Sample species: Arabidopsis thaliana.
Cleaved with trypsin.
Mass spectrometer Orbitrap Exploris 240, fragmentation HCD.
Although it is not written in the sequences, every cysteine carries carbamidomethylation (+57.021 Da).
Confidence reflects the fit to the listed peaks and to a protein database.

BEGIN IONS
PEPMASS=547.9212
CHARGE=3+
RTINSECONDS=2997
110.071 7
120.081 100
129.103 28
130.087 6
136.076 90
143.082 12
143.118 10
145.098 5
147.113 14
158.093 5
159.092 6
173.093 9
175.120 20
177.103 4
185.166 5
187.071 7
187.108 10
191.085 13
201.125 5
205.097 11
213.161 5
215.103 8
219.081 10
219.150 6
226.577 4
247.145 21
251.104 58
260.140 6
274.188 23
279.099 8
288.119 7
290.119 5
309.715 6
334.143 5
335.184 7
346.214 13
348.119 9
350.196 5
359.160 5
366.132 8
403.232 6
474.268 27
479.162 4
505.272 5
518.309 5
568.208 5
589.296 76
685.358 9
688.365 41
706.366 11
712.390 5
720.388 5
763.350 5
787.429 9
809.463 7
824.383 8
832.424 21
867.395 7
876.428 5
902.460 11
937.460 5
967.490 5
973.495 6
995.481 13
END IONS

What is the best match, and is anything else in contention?
1. DYSMATADVVDAEVR (0.99)

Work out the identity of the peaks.
Y immonium = 136.076, internal AT-CO = 145.098, y1-NH3 = 158.093, internal AT = 173.093, y1 = 175.120, internal AD = 187.071, internal DV-CO = 187.108, internal SM-CO = 191.085, internal DV = 215.103, internal SM = 219.081, a2 = 251.104, y2 = 274.188, b2 = 279.099, internal TAD = 288.119, internal SMA = 290.119, b3-H2O = 348.119, internal ATAD = 359.160, b3 = 366.132, y3 = 403.232, y4 = 474.268, b4-H2O = 479.162, b5 = 568.208, y5 = 589.296, y6 = 688.365, y7 = 787.429, y8 = 902.460, y9 = 973.495

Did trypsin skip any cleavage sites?
There are none.

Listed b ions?
b2, b3 and b5.